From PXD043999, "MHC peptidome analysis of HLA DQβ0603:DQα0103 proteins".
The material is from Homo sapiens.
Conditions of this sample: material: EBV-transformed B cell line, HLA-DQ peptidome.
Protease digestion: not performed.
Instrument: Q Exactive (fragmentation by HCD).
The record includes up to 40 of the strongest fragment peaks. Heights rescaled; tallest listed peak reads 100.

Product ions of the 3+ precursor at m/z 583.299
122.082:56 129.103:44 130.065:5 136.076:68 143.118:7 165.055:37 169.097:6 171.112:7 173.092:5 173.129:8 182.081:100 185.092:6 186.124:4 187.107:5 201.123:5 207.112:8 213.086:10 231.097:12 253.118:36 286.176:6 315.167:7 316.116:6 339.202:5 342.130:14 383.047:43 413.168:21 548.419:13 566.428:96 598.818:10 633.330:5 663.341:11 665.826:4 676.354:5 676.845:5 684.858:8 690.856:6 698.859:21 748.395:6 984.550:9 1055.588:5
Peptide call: GKELNKSINPDEAVAY, very high, 99%
Theoretical neutral mass: 1746.8788 Da; Share of listed intensity explained: 43%; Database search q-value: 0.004; Neutral mass: 1746.875 Da; Order not fixed by the main ion series: G1-K2, L4-N9, P10-D11
Peaks accounted for:
122.082 56 n/a
129.103 44 n/a
130.065 5 n/a
136.076 68 imm. Y
143.118 7 n/a
165.055 37 n/a
169.097 6 b2-NH3
171.112 7 n/a
173.092 5 n/a
173.129 8 n/a
182.081 100 y1
185.092 6 n/a
186.124 4 b2
187.107 5 n/a
201.123 5 n/a
207.112 8 n/a
213.086 10 n/a
231.097 12 n/a
253.118 36 y2
286.176 6 n/a
315.167 7 b3
316.116 6 DEA internal
339.202 5 n/a
342.130 14 PDE internal
383.047 43 n/a
413.168 21 PDEA internal
548.419 13 n/a
566.428 96 n/a
598.818 10 b11++
633.330 5 n/a
663.341 11 b12++
665.826 4 n/a
676.354 5 n/a
676.845 5 n/a
684.858 8 n/a
690.856 6 n/a
698.859 21 b13++
748.395 6 b14++
984.550 9 b9
1055.588 5 n/a